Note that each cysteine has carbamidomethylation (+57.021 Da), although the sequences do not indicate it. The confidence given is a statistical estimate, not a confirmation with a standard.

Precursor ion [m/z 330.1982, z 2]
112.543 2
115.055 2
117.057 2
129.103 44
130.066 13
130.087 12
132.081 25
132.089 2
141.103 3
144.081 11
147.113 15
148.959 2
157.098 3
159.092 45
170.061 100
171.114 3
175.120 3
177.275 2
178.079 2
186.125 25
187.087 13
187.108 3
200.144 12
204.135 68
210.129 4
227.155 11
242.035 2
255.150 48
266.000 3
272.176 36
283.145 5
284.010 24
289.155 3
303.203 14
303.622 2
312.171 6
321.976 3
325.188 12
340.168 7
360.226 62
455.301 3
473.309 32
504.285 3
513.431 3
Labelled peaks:
  147.11 y1 +K
  204.14 y2 +G
  303.20 y3 +V
  360.23 y4 +G
  473.31 y5 +I
  129.10 y1-H2O
  130.09 y1-NH3
  186.13 y2-H2O
  187.11 y2-NH3
  272.18 a2
  157.10 internal-GV
  171.11 internal-IG
  159.09 W immonium
Top hit: WIGVGK
Conf.: 0.99
Lower-ranked matches: none close
PTMs: none
Elemental formula: C32H50N8O7
Theoretical neutral mass: 658.3802 Da
Intensity explained: 52%
Bonds covered: 5 of 5
From protein: Adenylosuccinate synthetase isozyme 2 (ADSS2, P30520)
Species: Homo sapiens
Observed mass: 658.382 Da
Order taken from the database: none

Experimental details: The sample originates from Homo sapiens. The digesting enzyme was trypsin. The experiment used HCD for fragmentation.